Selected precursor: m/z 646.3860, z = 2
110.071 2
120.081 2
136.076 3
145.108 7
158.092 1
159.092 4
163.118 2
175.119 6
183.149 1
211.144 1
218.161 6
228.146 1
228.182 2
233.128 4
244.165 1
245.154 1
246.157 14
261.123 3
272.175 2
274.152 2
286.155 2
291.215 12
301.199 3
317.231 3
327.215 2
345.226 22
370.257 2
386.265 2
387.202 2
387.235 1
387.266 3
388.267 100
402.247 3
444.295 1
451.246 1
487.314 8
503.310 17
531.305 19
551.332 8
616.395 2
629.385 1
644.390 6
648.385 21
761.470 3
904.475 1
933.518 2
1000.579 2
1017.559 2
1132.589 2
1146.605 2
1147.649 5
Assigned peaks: y2 = 388.267 | b2 = 345.226 | y4 = 648.385 | b3 = 531.305 | a3 = 503.310 | b1 = 246.157 | y1 = 291.215 | y3 = 551.332 | tag ion = 145.108 | b4 = 644.390 | a1 = 218.161 | imm. W = 159.092 | internal PY-CO = 233.128 | y5 = 761.470 | internal PY = 261.123 | imm. Y = 136.076 | a2 = 317.231 | b2-H2O = 327.215 | a4 = 616.395 | y2-H2O = 370.257 | internal VW = 286.155 | internal IP = 211.144 | internal IP-CO = 183.149
Candidate peptides:
1. [iTRAQ4plex]-TVWIPYPK[iTRAQ4plex]: 99%
PTMs: an iTRAQ 4-plex tag on the N-terminus and an iTRAQ 4-plex tag on K8
Theoretical neutral mass: 1290.7580 Da
Share of listed intensity explained: 80%
Protein: Dipeptidyl peptidase 4 (Dpp4, P28843)
Taxon: Mus musculus
Neutral mass: 1290.757 Da
Order not shown by the fragments: none

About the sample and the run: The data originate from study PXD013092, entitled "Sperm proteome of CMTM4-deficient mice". Sample organism: Mus musculus. Sample details: material: sperm; itraq mix: Cmtm4 knockout and wild type. Digest: trypsin. Instrument = Q Exactive.